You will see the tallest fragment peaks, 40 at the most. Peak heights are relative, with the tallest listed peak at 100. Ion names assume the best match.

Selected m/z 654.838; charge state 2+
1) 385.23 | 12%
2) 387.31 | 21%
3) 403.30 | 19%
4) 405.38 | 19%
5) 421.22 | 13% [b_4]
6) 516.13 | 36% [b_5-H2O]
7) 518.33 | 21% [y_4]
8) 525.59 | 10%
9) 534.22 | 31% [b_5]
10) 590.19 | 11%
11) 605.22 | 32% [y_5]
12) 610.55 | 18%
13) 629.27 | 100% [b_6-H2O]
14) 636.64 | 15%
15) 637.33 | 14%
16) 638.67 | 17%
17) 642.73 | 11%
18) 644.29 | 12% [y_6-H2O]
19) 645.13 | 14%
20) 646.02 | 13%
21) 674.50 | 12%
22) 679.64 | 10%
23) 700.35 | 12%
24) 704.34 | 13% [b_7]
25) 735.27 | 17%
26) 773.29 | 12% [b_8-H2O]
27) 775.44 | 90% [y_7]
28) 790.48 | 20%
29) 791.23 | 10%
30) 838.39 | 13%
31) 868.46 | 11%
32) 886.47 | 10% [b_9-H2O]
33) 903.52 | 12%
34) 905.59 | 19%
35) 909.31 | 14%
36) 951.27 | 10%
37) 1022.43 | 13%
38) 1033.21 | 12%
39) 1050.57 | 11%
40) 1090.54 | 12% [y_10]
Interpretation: AFDSLLGSLEEK
Estimated confidence: 99%
Molecular formula: C58H93N13O21
Calculated mass: 1307.6609 Da
Cleavages seen: 5 of 11
Neutral mass: 1307.661 Da

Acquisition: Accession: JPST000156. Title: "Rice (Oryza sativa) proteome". The sample comes from Oryza sativa. Sample details: material: undifferentiated cultured cells; extract: tryptic digest. The proteins were cleaved with trypsin. Note that the instrument was LTQ Orbitrap. The fragment scans are low resolution (about ±0.5 m/z).